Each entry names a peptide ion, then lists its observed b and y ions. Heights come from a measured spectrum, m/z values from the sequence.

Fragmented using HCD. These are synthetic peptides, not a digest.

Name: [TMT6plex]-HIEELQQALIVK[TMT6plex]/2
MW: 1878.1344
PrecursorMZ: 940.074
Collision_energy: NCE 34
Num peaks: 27
367.229 84 b1
376.276 100 y1
475.344 62 y2
480.313 47 b2
490.274 6 b6++
554.303 24 b7++
588.428 34 y3
589.822 26 b8++
609.356 30 b3
646.364 8 b9++
701.512 31 y4
702.906 3 b10++
738.398 47 b4
772.549 33 y5
851.482 36 b5
900.608 22 y6
979.541 30 b6
1028.667 29 y7
1107.600 28 b7
1141.751 18 y8
1178.637 34 b8
1270.793 12 y9
1291.721 33 b9
1399.836 23 y10
1404.805 25 b10
1503.873 16 b11
1512.920 14 y11

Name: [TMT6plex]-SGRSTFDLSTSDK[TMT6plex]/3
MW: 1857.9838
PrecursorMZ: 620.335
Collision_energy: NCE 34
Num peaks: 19
265.666 3 b3++
309.182 2 b4++
317.202 1 b1
359.706 2 b5++
376.276 26 y1
433.240 2 b6++
490.754 100 b7++
547.296 6 b8++
578.335 15 y3
590.812 9 b9++
641.335 4 b10++
679.382 10 y4
684.852 2 b11++
742.365 13 b12++
743.391 4 y11++
766.414 10 y5
879.498 18 y6
980.500 3 b7
994.525 1 y7

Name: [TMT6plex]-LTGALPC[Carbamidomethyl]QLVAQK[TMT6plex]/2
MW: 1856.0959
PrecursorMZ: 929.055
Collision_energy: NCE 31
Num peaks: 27
343.254 27 b1
376.276 25 y1
444.302 15 b2
501.323 10 b3
504.334 22 y2
572.361 63 b4
575.371 43 y3
586.837 7 y8++
643.379 2 y9++
674.440 18 y4
685.445 100 b5
757.932 1 y12++
782.497 1 b6
787.524 9 y5
915.582 5 y6
942.528 4 b7
1070.587 9 b8
1075.613 5 y7
1172.666 94 y8
1183.671 12 b9
1282.739 13 b10
1285.750 13 y9
1353.776 7 b11
1356.787 4 y10
1413.809 11 y11
1481.835 6 b12
1514.856 16 y12

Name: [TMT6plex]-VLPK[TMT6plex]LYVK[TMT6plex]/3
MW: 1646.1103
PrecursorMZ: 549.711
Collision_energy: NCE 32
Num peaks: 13
329.239 60 b1
376.276 24 y1
442.323 42 b2
448.820 21 b4++
475.344 18 y2
505.362 27 b5++
554.878 3 y5++
586.894 24 b6++
603.405 100 y6++
636.428 14 b7++
638.407 16 y3
659.947 55 y7++
751.492 7 y4

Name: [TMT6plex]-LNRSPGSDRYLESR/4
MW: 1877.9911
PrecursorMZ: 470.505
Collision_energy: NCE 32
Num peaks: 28
175.119 14 y1
252.642 2 y4++
262.151 82 y2
307.203 44 b3++
334.174 1 y5++
343.254 15 b1
350.719 17 b4++
391.194 28 y3
393.863 20 y10+++
404.893 33 b9+++
412.225 57 y6++
422.874 1 y11+++
427.756 6 b6++
457.297 11 b2
459.247 8 b10+++
469.738 2 y7++
474.908 2 y12+++
496.942 11 b11+++
504.278 28 y4
512.922 5 y13+++
513.254 10 y8++
528.785 66 b8++
539.956 80 b12+++
541.765 26 y9++
568.967 21 b13+++
590.291 100 y10++
633.807 41 y11++
667.341 27 y5

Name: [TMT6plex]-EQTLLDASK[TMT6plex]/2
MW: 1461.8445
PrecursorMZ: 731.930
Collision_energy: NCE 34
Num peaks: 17
325.190 1 y4++
359.213 48 b1
376.276 23 y1
463.308 23 y2
487.271 32 b2
534.345 100 y3
588.319 35 b3
649.372 34 y4
701.403 39 b4
762.456 30 y5
814.487 20 b5
875.540 12 y6
929.514 47 b6
976.588 11 y7
1000.551 8 b7
1087.583 6 b8
1104.646 8 y8

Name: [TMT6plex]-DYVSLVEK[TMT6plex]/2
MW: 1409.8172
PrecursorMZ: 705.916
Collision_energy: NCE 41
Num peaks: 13
345.197 96 b1
376.276 100 y1
505.318 74 y2
508.260 87 b2
604.387 52 y3
607.329 69 b3
694.361 53 b4
717.471 26 y4
804.503 52 y5
807.445 46 b5
903.571 19 y6
906.513 31 b6
1035.556 18 b7

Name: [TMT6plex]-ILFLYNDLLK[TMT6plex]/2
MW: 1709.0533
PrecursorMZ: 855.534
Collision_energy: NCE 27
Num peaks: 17
343.254 87 b1
376.276 82 y1
456.338 67 b2
489.360 22 y2
602.444 100 y3
603.407 56 b3
716.491 66 b4
717.471 40 y4
831.514 40 y5
879.554 23 b5
993.597 23 b6
994.577 64 y6
1107.661 42 y7
1108.624 69 b7
1254.729 39 y8
1334.792 28 b9
1367.814 43 y9

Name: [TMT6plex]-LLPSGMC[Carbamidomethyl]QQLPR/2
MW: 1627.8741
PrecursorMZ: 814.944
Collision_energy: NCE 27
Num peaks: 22
175.119 2 y1
272.172 9 y2
343.254 59 b1
385.256 3 y3
456.338 100 b2
513.314 1 y4
587.279 6 y10++
640.423 3 b4
641.373 1 y5
643.821 8 y11++
697.445 2 b5
801.404 2 y6
828.485 5 b6
932.444 1 y7
988.516 2 b7
989.466 4 y8
1076.498 3 y9
1116.574 2 b8
1173.550 61 y10
1244.633 3 b9
1286.634 17 y11
1357.717 6 b10

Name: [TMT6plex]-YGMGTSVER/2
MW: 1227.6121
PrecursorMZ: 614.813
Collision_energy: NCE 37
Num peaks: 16
175.119 100 y1
304.162 5 y2
393.234 22 b1
403.230 4 y3
450.255 13 b2
490.262 5 y4
581.295 15 b3
591.310 3 y5
638.317 13 b4
648.331 10 y6
739.365 17 b5
779.372 5 y7
826.397 38 b6
836.393 31 y8
925.465 14 b7
1054.508 21 b8